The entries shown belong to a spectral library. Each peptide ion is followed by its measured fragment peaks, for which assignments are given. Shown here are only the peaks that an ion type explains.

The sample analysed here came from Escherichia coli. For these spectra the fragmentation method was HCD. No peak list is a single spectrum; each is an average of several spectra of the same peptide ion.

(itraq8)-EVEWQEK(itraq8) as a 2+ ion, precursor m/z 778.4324
1. 159.093|1652 (immonium W)
2. 305.211|2959 (tag ion)
3. 406.260|999 (a1)
4. 434.255|10000 (b1)
5. 451.318|3852 (y1)
6. 505.331|1109 (a2)
7. 533.324|3654 (b2)
8. 580.363|1481 (y2)
9. 634.372|895 (a3)
10. 662.369|5388 (b3)
11. 708.422|751 (y3)
12. 769.930|633 (p-17^2)
13. 820.452|744 (a4)
14. 848.449|1609 (b4)
15. 894.502|1379 (y4)
16. 976.506|1508 (b5)
17. 1023.541|936 (y5)
18. 1024.561|578 (y5 iso1)
19. 1105.553|1326 (b6)
20. 1122.607|1265 (y6)
21. 1123.596|1066 (y6 iso1)
Estimated probability: 99%

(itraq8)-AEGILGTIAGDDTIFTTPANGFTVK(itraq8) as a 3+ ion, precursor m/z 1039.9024
1. 283.143|1832 (int. PAN)
2. 305.212|4477 (tag ion)
3. 376.250|9914 (b1)
4. 451.320|7696 (y1)
5. 477.297|1616 (a2)
6. 505.294|10000 (b2)
7. 550.389|1810 (y2)
8. 562.318|1886 (b3)
9. 651.444|2530 (y3)
10. 675.403|3917 (b4)
11. 788.490|2760 (b5)
12. 845.517|1567 (b6)
13. 928.542|2786 (b7-18)
14. 946.562|2862 (b7)
15. 951.550|1954 (y6-18)
16. 1059.651|2001 (b8)
17. 1130.685|2242 (b9)
18. 1137.667|4839 (y8)
Estimated probability: 99%

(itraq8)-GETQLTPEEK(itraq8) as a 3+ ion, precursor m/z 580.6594
1. 101.072|3068 (immonium Q)
2. 102.056|1241 (immonium E)
3. 305.210|3527 (tag ion)
4. 356.147|1255 (int. PEE)
5. 362.232|2480 (b1)
6. 403.732|3433 (y4^2)
7. 451.317|5366 (y1)
8. 463.280|1075 (a2)
9. 491.276|5944 (b2)
10. 562.351|3451 (y2-18)
11. 574.314|2282 (b3-18)
12. 592.324|2744 (b3)
13. 692.390|1545 (a4)
14. 702.372|1766 (b4-18)
15. 709.406|2380 (y3)
16. 720.383|10000 (b4)
17. 805.467|1169 (a5)
18. 806.459|7145 (y4)
19. 833.467|2726 (b5)
20. 916.507|995 (b6-18)
21. 934.516|867 (b6)
Estimated probability: 99%

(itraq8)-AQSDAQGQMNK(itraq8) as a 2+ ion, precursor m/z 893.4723
1. 101.072|2138 (immonium Q)
2. 104.054|786 (immonium M)
3. 305.211|4613 (tag ion)
4. 376.248|10000 (b1)
5. 451.319|4927 (y1)
6. 476.314|896 (a2)
7. 504.308|3345 (b2)
8. 565.358|2229 (y2)
9. 591.342|786 (b3)
10. 696.406|1039 (y3)
11. 777.403|2583 (b5)
12. 881.476|2327 (y5)
13. 884.463|1538 (p-18^2)
14. 905.458|3679 (b6)
15. 962.481|861 (b7)
16. 1080.569|2323 (y7)
17. 1090.542|3561 (b8)
18. 1282.639|893 (y9)
19. 1335.610|2101 (b10)
20. 1393.680|727 (y10-17)
Estimated probability: 99%

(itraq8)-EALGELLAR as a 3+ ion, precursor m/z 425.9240
1. 102.056|3747 (immonium E)
2. 175.120|5198 (y1)
3. 246.158|1041 (y2)
4. 305.210|1699 (tag ion)
5. 359.242|2454 (y3)
6. 434.255|9927 (b1)
7. 472.325|4725 (y4)
8. 477.299|1121 (a2)
9. 487.284|1125 (b2-18)
10. 505.291|10000 (b2)
11. 658.391|5700 (y6)
Estimated probability: 99%

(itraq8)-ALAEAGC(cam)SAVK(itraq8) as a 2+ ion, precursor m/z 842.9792
1. 133.043|350 (immonium C(cam))
2. 305.210|2341 (tag ion)
3. 348.252|935 (a1)
4. 376.247|10000 (b1)
5. 451.316|5908 (y1)
6. 461.338|1295 (a2)
7. 489.332|4595 (b2)
8. 532.374|428 (a3)
9. 550.384|1360 (y2)
10. 560.369|2996 (b3)
11. 621.422|745 (y3)
12. 661.419|474 (a4)
13. 689.412|3352 (b4)
14. 708.454|705 (y4)
15. 760.449|1652 (b5)
16. 817.470|1015 (b6)
17. 868.482|388 (y5)
18. 925.506|1133 (y6)
19. 949.502|317 (a7)
20. 977.495|683 (b7)
21. 996.542|1212 (y7)
22. 1046.520|485 (b8-18)
23. 1064.532|783 (b8)
24. 1117.557|721 (b9-18)
25. 1125.584|829 (y8)
26. 1135.572|1320 (b9)
27. 1196.622|1287 (y9)
28. 1234.639|1216 (b10)
29. 1309.698|1038 (y10)
Estimated probability: 99%